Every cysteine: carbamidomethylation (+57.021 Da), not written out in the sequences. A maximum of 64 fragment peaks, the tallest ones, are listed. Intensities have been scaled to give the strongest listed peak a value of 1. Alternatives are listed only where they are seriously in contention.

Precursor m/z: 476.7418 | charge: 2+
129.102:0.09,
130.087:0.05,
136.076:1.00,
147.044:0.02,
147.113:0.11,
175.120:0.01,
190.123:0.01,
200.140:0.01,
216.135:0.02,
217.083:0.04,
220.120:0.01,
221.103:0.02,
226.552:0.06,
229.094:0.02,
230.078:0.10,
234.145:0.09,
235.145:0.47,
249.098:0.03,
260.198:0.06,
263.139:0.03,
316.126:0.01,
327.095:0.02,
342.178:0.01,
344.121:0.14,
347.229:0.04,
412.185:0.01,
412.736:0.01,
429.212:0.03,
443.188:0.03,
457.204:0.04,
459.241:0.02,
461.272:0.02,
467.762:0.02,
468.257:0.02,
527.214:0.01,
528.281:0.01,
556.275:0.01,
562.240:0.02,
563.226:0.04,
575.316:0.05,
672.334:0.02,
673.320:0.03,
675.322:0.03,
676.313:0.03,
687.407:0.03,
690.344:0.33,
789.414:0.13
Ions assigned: y1-H2O 129.10, y1-NH3 130.09, immonium Y 136.08, y1 147.11, y2-H2O 216.14, NN internal 229.09, DN internal 230.08, y2 234.15, a2 235.15, b2 263.14, NNI internal 342.18, DNN internal 344.12, y3 347.23, NNIS internal 429.21, VDNN internal 443.19, DNNI internal 457.20, y4 461.27, y5 575.32, y6-H2O 672.33, y6-NH3 673.32, y6 690.34, y7 789.41
Top hit: YVDNNISK 99%
Modified residues: none; Molecular formula: C41H65N11O15; Calculated monoisotopic mass: 951.4662 Da; Error: +3.0 ppm; Intensity explained: 83%; Bond coverage: 7 of 7; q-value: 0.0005; Protein match: Vitamin B12-dependent ribonucleotide reductase (Ferpe_0850, H9UBS3); Residues: 599-606; Protein's organism: Fervidobacterium pennivorans; Observed mass: 951.469 Da

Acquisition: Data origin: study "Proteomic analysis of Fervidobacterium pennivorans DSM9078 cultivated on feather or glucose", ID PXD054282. The specimen is from Fervidobacterium pennivorans DSM 9078. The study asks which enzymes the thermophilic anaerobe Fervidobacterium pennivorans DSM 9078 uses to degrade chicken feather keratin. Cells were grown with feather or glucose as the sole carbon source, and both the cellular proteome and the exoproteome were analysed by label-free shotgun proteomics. Protease: trypsin. The mass spectrometer used for acquisition was Orbitrap Exploris 480.